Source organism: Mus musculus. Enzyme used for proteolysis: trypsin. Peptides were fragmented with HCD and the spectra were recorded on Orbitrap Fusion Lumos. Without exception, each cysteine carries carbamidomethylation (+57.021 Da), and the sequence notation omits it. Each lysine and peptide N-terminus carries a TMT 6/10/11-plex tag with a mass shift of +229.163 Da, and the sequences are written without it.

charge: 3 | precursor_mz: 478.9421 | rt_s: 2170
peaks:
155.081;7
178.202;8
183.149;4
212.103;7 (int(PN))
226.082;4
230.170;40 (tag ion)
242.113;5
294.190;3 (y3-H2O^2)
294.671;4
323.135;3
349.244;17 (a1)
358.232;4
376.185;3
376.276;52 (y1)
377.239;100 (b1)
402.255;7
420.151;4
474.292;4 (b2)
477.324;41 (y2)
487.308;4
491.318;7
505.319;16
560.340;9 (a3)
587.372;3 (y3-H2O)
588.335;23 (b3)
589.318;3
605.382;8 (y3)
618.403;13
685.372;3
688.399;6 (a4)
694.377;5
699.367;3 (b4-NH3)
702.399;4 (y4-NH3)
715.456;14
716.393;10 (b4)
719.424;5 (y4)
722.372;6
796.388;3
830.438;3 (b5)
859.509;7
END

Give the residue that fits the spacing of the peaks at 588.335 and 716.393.
Delta = 128.058; match: glutamine (Q) (residue mass 128.059).

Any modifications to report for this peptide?
Modifications to report: none.

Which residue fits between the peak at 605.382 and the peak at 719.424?
Gap of 114.042 observed, consistent with residue mass 114.043 for asparagine (N).

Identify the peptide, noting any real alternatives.
FPNQNQTK
Probability correct: 0.99

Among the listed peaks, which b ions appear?
b1, b2, b3, b4 and b5.

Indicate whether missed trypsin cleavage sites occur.
Missed cleavages: none.